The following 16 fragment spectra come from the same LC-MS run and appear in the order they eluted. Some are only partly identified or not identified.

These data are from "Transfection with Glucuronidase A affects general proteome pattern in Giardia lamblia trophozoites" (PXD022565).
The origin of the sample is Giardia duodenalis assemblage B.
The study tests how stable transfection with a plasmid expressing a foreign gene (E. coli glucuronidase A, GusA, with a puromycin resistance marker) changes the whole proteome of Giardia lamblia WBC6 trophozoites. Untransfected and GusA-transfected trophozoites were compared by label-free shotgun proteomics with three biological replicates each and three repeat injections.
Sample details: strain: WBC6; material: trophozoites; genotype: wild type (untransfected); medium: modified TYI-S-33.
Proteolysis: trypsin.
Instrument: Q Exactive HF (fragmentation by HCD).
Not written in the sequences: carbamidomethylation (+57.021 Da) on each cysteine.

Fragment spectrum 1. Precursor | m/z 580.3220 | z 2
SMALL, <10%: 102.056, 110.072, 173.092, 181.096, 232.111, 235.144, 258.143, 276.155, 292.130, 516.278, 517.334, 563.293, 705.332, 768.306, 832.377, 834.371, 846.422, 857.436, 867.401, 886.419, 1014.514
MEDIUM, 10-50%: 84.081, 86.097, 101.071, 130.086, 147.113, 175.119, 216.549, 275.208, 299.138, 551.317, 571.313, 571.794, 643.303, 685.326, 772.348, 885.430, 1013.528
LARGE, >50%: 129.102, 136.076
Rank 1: EREIDELKK (85%); else ERELDELKK (15%)
Mass alone cannot separate the I and L versions.
Elemental formula: C49H86N14O18
Explained intensity: 53%
Order not fixed by the main ion series: E1-D5
Ions assigned for the leading candidate: 84.081 [immonium K-NH3] | 86.097 [immonium L/I] | 102.056 [a1] | 129.102 [y1-H2O] | 130.086 [y1-NH3] | 147.113 [y1] | 275.208 [y2] | 517.334 [y4] | 571.313 [prec-H2O^2] | 643.303 [b5] | 772.348 [b6] | 857.436 [a7] | 885.430 [b7] | 1013.528 [b8]

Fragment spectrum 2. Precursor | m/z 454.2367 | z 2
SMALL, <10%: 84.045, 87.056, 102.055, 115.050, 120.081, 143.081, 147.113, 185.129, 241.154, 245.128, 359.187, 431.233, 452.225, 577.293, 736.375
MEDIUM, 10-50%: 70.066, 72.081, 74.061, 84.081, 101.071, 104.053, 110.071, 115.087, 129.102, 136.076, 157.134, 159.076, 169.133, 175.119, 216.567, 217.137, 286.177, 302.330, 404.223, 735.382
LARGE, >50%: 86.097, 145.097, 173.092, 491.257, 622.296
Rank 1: TALMSAASR (99%)
Elemental formula: C36H66N12O13S
Explained intensity: 68%
Protein's organism: Giardia duodenalis
Order not fixed by the main ion series: T1-A2, A6-S8
Ions assigned: 74.061 [a1] | 86.097 [immonium L/I] | 104.053 [immonium M] | 115.087 [internal AA-CO] | 143.081 [internal AA] | 145.097 [a2] | 157.134 [internal AL-CO] | 159.076 [internal SA] | 173.092 [b2] | 175.119 [y1] | 185.129 [internal AL] | 286.177 [b3] | 359.187 [y7-H2O^2] | 404.223 [y4] | 491.257 [y5] | 622.296 [y6] | 735.382 [y7]

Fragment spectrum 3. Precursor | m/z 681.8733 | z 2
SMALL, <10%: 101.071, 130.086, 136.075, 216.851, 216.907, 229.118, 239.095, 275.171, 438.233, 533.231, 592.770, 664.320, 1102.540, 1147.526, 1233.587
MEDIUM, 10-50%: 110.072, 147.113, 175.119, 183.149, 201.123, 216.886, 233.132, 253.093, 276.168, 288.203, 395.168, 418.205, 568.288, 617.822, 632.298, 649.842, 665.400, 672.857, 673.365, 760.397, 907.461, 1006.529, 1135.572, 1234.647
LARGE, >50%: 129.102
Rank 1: KVEVFKVDNER (99%)
Elemental formula: C60H99N17O19
Explained intensity: 39%
Order not fixed by the main ion series: N9-E10
Ions assigned: 175.119 [y1] | 418.205 [y3] | 533.231 [y4] | 568.288 [y9^2] | 617.822 [y10^2] | 632.298 [y5] | 672.857 [prec-H2O^2] | 673.365 [prec-NH3^2] | 760.397 [y6] | 907.461 [y7] | 1006.529 [y8] | 1135.572 [y9] | 1234.647 [y10]

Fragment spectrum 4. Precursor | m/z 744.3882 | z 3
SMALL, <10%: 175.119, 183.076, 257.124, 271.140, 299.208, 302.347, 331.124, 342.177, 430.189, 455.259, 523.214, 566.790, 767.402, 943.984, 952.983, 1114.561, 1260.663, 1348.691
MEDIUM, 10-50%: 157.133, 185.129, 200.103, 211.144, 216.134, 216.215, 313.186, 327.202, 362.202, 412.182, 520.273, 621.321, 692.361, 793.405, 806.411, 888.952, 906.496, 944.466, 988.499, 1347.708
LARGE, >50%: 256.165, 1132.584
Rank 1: AAIAQGADSVSKPELTATSASQK (99%)
Elemental formula: C93H159N27O36
Explained intensity: 83%
Order not fixed by the main ion series: A1-I3, G6-D8, S9-V10, P13-E14, S19-A20, S21-K23
Ions assigned: 157.133 [internal AI-CO] | 185.129 [internal AI] | 200.103 [internal AQ] | 216.134 [internal SK] | 256.165 [b3] | 257.124 [internal AQG] | 299.208 [a4] | 313.186 [internal IAQ] | 327.202 [b4] | 331.124 [internal GADS] | 362.202 [y3] | 455.259 [b5] | 520.273 [y5] | 566.790 [y11^2] | 621.321 [y6] | 692.361 [y7] | 767.402 [y15^2] | 793.405 [y8] | 888.952 [y18^2] | 906.496 [y9] | 943.984 [y19-H2O^2] | 944.466 [y19-NH3^2] | 952.983 [y19^2] | 988.499 [y20^2] | 1114.561 [y11-H2O] | 1132.584 [y11] | 1260.663 [y12] | 1347.708 [y13]

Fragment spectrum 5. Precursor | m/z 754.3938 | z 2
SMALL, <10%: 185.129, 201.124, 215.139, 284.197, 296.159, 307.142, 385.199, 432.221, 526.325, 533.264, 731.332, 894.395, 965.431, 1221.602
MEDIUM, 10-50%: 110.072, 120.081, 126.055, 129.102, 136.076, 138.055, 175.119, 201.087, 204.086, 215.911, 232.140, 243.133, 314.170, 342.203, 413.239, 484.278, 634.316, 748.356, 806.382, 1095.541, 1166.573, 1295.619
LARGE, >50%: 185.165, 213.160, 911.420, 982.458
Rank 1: VIEALAYNTTAEGR (99%)
Elemental formula: C65H106N18O23
Explained intensity: 79%
Protein's organism: Giardia duodenalis
Order not fixed by the main ion series: V1-I2, A11-E12
Ions assigned: 136.076 [immonium Y] | 175.119 [y1] | 185.129 [internal AL] | 185.165 [a2] | 201.087 [internal EA] | 213.160 [b2] | 215.139 [internal IE-CO] | 232.140 [y2] | 243.133 [internal IE] | 296.159 [internal IEA-H2O] | 314.170 [internal IEA] | 342.203 [b3] | 413.239 [b4] | 432.221 [y4] | 526.325 [b5] | 533.264 [y5] | 634.316 [y6] | 731.332 [y7-NH3] | 748.356 [y7] | 894.395 [y8-NH3] | 911.420 [y8] | 965.431 [y9-NH3] | 982.458 [y9] | 1095.541 [y10] | 1166.573 [y11] | 1295.619 [y12]

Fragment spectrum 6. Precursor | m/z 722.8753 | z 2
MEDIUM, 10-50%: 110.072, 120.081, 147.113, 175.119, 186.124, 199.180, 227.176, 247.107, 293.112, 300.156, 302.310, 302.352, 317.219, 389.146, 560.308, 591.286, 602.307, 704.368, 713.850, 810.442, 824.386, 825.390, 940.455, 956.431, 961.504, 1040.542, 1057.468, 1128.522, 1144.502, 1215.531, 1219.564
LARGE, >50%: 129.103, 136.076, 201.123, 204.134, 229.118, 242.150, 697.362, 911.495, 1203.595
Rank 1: AGIYETLHNELGK (70%); else AGIYETLHNEIGK (30%)
Mass alone cannot separate the I and L versions.
Ions assigned for the leading candidate: 110.072 [immonium H] | 129.103 [y1-H2O] | 136.076 [immonium Y] | 147.113 [y1] | 186.124 [y2-H2O] | 204.134 [y2] | 242.150 [b3] | 293.112 [internal YE] | 300.156 [internal ELG] | 317.219 [y3] | 560.308 [y5] | 602.307 [y10^2] | 697.362 [y6] | 810.442 [y7] | 911.495 [y8] | 1040.542 [y9] | 1128.522 [b10] | 1203.595 [y10]

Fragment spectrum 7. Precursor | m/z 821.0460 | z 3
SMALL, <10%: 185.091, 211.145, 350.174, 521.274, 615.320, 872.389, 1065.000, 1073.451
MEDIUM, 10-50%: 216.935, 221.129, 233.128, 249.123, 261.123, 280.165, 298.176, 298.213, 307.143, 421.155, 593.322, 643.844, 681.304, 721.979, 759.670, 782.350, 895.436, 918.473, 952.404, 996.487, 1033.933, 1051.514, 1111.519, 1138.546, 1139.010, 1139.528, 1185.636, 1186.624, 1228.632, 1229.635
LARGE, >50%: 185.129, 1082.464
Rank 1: AILPYCTECNKDTLTCTICK (99%)
Elemental formula: C102H169N27O35S4
Explained intensity: 63%
Order not fixed by the main ion series: A1-I2, T7-K11, T17-I18, C19-K20
Ions assigned: 185.129 [b2] | 211.145 [internal LP] | 233.128 [internal PY-CO] | 261.123 [internal PY] | 298.213 [b3] | 307.143 [y2] | 421.155 [internal PYC] | 521.274 [y4] | 681.304 [y5] | 721.979 [y17^3] | 759.670 [y18^3] | 782.350 [y6] | 872.389 [y14^2] | 895.436 [y7] | 952.404 [y15^2] | 996.487 [y8] | 1033.933 [y16^2] | 1073.451 [y17-H2O^2] | 1082.464 [y17^2] | 1111.519 [y9] | 1139.010 [y18^2]

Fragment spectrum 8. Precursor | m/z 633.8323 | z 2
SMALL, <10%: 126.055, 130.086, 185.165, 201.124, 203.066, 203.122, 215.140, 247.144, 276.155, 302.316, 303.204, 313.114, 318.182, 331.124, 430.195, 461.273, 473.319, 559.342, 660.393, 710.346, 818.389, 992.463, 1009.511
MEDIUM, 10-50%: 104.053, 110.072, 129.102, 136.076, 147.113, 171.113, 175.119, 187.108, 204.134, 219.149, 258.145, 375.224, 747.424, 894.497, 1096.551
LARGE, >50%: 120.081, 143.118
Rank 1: GISDFSTAIVEK (99%)
Elemental formula: C56H91N13O20
Explained intensity: 64%
Order not fixed by the main ion series: G1-I2, A8-I9
Ions assigned: 120.081 [immonium F] | 129.102 [y1-H2O] | 130.086 [y1-NH3] | 143.118 [a2] | 147.113 [y1] | 171.113 [b2] | 201.124 [internal IS] | 203.066 [internal SD] | 258.145 [b3] | 276.155 [y2] | 375.224 [y3] | 559.342 [y5] | 660.393 [y6] | 747.424 [y7] | 894.497 [y8] | 1009.511 [y9] | 1096.551 [y10]

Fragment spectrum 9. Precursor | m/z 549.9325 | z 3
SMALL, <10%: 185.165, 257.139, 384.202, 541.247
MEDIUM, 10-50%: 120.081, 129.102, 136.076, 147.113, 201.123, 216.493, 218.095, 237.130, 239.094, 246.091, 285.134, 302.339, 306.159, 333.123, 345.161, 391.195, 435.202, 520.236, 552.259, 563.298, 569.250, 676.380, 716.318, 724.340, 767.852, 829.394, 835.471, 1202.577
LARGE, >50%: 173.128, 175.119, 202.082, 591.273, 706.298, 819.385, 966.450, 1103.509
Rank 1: ISNMVHFIDAETDR (99%)
Elemental formula: C70H110N20O24S
Explained intensity: 76%
Protein's organism: Giardia duodenalis
Order not fixed by the main ion series: N3-M4, T12-D13
Ions assigned: 120.081 [immonium F] | 173.128 [a2] | 175.119 [y1] | 201.123 [b2] | 202.082 [internal SN] | 218.095 [internal NM-CO] | 246.091 [internal NM] | 257.139 [internal HF-CO] | 285.134 [internal HF] | 333.123 [internal SNM] | 345.161 [internal NMV] | 384.202 [internal VHF] | 391.195 [y3] | 520.236 [y4] | 552.259 [y9^2] | 591.273 [y5] | 706.298 [y6] | 724.340 [y12^2] | 767.852 [y13^2] | 819.385 [y7] | 829.394 [b7] | 966.450 [y8] | 1103.509 [y9] | 1202.577 [y10]

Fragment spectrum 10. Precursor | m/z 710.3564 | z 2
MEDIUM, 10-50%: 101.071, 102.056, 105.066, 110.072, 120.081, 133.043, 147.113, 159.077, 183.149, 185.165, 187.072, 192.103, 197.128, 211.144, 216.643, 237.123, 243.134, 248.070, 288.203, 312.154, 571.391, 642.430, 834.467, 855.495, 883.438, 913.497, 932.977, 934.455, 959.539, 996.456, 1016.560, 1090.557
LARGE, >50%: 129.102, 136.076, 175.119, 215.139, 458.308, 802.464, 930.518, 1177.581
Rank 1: EISCQCALGLIR (99%)
Elemental formula: C58H102N18O19S2
Explained intensity: 56%
Order not fixed by the main ion series: E1-I2, G9-L10
Ions assigned: 101.071 [immonium Q] | 102.056 [a1] | 133.043 [immonium C(cam)] | 175.119 [y1] | 215.139 [a2] | 243.134 [b2] | 248.070 [internal SC] | 288.203 [y2] | 312.154 [b3-H2O] | 458.308 [y4] | 571.391 [y5] | 642.430 [y6] | 802.464 [y7] | 913.497 [y8-NH3] | 930.518 [y8] | 1090.557 [y9] | 1177.581 [y10]

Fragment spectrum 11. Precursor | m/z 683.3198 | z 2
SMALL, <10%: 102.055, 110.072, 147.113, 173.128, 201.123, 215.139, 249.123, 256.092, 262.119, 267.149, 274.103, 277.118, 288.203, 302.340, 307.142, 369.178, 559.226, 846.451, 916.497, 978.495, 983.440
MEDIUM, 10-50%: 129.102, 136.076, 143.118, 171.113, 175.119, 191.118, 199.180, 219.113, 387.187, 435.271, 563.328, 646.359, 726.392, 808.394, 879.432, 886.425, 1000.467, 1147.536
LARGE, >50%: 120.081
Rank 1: AFFNCYQFLR (90%)
Elemental formula: C65H88N16O15S
Explained intensity: 61%
Order not fixed by the main ion series: A1-F2
Ions assigned: 120.081 [immonium F] | 136.076 [immonium Y] | 175.119 [y1] | 191.118 [a2] | 219.113 [b2] | 262.119 [internal FN] | 288.203 [y2] | 435.271 [y3] | 563.328 [y4] | 726.392 [y5] | 886.425 [y6] | 983.440 [y7-NH3] | 1000.467 [y7] | 1147.536 [y8]

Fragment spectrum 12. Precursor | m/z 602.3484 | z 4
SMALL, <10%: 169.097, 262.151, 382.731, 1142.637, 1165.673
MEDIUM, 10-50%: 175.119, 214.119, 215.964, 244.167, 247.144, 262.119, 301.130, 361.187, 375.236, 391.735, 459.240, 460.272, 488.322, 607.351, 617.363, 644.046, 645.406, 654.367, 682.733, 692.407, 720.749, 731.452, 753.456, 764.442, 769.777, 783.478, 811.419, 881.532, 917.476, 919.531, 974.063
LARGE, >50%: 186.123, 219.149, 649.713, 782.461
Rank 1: VFNVPLRPDIINFVHTQLRK (90%)
Elemental formula: C112H180N32O27
Explained intensity: 65%
Order not fixed by the main ion series: L6-I11, N12-F13, T16-K20
Ions assigned: 186.123 [internal NV-CO] | 214.119 [internal NV] | 219.149 [a2] | 247.144 [b2] | 262.119 [internal FN] | 361.187 [b3] | 382.731 [y6-H2O^2] | 391.735 [y6^2] | 617.363 [y15^3] | 645.406 [y5] | 649.713 [y16^3] | 682.733 [y17^3] | 692.407 [internal PLRPDI] | 720.749 [y18^3] | 764.442 [y6-H2O] | 769.777 [y19^3] | 782.461 [y6] | 881.532 [y7] | 974.063 [y16^2] | 1142.637 [y9]

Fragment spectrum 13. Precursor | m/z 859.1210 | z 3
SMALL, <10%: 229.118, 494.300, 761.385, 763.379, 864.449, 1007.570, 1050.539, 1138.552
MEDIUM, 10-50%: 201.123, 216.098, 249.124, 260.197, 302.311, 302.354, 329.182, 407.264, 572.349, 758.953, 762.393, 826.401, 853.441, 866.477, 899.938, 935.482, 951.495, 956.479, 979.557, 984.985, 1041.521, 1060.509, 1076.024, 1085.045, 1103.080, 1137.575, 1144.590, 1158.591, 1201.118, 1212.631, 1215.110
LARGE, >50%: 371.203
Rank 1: RVDPQNTYFRPNYFIGLSFLK (90%)
Elemental formula: C122H179N31O31
Explained intensity: 62%
Order not fixed by the main ion series: R1-D3, P4-Y13
Ions assigned: 201.123 [internal LS] | 216.098 [internal NT] | 260.197 [y2] | 371.203 [b3] | 407.264 [y3] | 494.300 [y4] | 826.401 [b13^2] | 853.441 [prec-NH3^3] | 899.938 [b14^2] | 956.479 [b15^2] | 984.985 [b16^2] | 1041.521 [b17^2] | 1076.024 [b18-H2O^2] | 1085.045 [b18^2] | 1103.080 [y18^2] | 1158.591 [b19^2] | 1201.118 [y20-H2O^2] | 1215.110 [b20^2]

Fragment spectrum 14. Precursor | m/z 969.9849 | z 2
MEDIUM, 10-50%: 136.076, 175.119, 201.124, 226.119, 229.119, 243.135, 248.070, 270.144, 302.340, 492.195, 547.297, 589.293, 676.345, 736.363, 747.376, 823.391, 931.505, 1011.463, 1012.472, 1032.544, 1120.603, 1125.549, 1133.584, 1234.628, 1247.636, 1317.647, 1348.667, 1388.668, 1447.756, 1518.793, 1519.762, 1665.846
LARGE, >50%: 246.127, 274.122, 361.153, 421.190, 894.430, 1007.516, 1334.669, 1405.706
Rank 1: CLFIGNNLIASFGEVER (90%)
Elemental formula: C86H135N23O26S
Explained intensity: 55%
Protein's organism: Giardia duodenalis
Order not fixed by the main ion series: C1-L2, G13-E16
Ions assigned: 175.119 [y1] | 201.124 [internal EV-CO] | 229.119 [internal EV] | 246.127 [a2] | 274.122 [b2] | 421.190 [b3] | 589.293 [y5] | 736.363 [y6] | 823.391 [y7] | 894.430 [y8] | 1007.516 [y9] | 1120.603 [y10] | 1234.628 [y11] | 1348.667 [y12] | 1388.668 [y13-NH3] | 1405.706 [y13] | 1518.793 [y14] | 1665.846 [y15]
Probably co-isolated: SCLMISNTTAIAEVWSR (2+), giving 248.070 [b2] | 361.153 [b3] | 492.195 [b4] | 547.297 [y4] | 676.345 [y5] | 747.376 [y6] | 931.505 [y8] | 1032.544 [y9] | 1247.636 [y11] | 1334.669 [y12] | 1447.756 [y13]

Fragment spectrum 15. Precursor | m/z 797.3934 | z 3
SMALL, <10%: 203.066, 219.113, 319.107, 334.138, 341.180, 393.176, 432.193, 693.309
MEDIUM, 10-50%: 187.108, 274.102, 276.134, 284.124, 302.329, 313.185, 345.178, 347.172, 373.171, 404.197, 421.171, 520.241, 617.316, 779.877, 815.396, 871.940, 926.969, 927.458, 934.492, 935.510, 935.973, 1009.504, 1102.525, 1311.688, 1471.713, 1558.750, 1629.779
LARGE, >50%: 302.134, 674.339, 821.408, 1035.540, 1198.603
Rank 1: VSDAFQLASCIYTIFGGRPCK (99%)
Elemental formula: C106H164N28O31S2
Explained intensity: 95%
Protein's organism: Giardia duodenalis
Order not fixed by the main ion series: V1-S2, G17-R18, P19-K21
Ions assigned: 187.108 [b2] | 203.066 [internal SD] | 219.113 [internal AF] | 274.102 [internal SDA] | 276.134 [internal FQ] | 284.124 [b3-H2O] | 302.134 [b3] | 313.185 [internal QLA] | 319.107 [internal ASC] | 334.138 [internal DAF] | 345.178 [a4] | 347.172 [internal AFQ] | 373.171 [b4] | 404.197 [y3] | 421.171 [internal SDAF] | 432.193 [internal LASC] | 520.241 [b5] | 617.316 [y5] | 674.339 [y6] | 779.877 [y13^2] | 815.396 [y14^2] | 821.408 [y7] | 871.940 [y15^2] | 926.969 [y16-H2O^2] | 927.458 [y16-NH3^2] | 934.492 [y8] | 935.973 [y16^2] | 1009.504 [y17^2] | 1035.540 [y9] | 1102.525 [y19^2] | 1198.603 [y10] | 1311.688 [y11] | 1471.713 [y12] | 1558.750 [y13] | 1629.779 [y14]

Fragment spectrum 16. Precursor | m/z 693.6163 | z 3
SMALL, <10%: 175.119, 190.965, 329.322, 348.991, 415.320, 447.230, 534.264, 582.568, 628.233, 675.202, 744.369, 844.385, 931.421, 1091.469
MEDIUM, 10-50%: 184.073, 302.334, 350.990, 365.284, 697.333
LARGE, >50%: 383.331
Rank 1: MHAGACLSCCSFYSSQGR (90%)
Elemental formula: C83H127N27O28S4
Explained intensity: 21%
Order not fixed by the main ion series: M1-C6, L7-C9, S15-G17
Ions assigned: 175.119 [y1] | 447.230 [y4] | 534.264 [y5] | 628.233 [b6] | 697.333 [y6] | 844.385 [y7] | 931.421 [y8] | 1091.469 [y9]